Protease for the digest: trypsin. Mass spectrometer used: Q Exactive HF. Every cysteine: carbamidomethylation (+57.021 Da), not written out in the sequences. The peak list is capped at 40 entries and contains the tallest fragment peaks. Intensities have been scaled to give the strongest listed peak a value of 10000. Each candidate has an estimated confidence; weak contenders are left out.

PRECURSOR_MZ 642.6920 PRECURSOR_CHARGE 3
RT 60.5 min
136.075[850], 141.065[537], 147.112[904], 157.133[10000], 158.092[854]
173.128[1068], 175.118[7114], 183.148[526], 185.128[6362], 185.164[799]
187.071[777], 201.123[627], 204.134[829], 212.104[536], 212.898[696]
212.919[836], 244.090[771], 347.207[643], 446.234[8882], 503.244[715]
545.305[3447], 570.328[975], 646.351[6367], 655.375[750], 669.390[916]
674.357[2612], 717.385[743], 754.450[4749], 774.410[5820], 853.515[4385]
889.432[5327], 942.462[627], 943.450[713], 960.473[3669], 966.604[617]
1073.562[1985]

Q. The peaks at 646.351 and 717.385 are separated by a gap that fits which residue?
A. A difference of 71.034 is observed; it matches alanine (A), residue mass 71.037.

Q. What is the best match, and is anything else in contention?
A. AILDKNVVLADGATVGVDR
Match confidence: 99%
Alternative assignments: none

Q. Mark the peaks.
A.
ion	m/z
a2	157.133
y1-NH3	158.092
int. TV-CO	173.128
y1	175.118
b2	185.128
int. AD	187.071
int. TV	201.123
int. ADG	244.090
y4	446.234
y5	545.305
y6	646.351
b6	655.375
y7	717.385
b7	754.450
y8	774.410
b8	853.515
y9	889.432
y10-H2O	942.462
y10-NH3	943.450
y10	960.473
b9	966.604
y11	1073.562

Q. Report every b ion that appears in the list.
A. b2, b6, b7, b8 and b9.

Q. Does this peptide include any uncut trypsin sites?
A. 1 in total, after K5.

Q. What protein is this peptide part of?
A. Glucose-1-phosphate adenylyltransferase (glgC, A0ACD4BAA2, Microbacterium maritypicum), residues 369 to 387.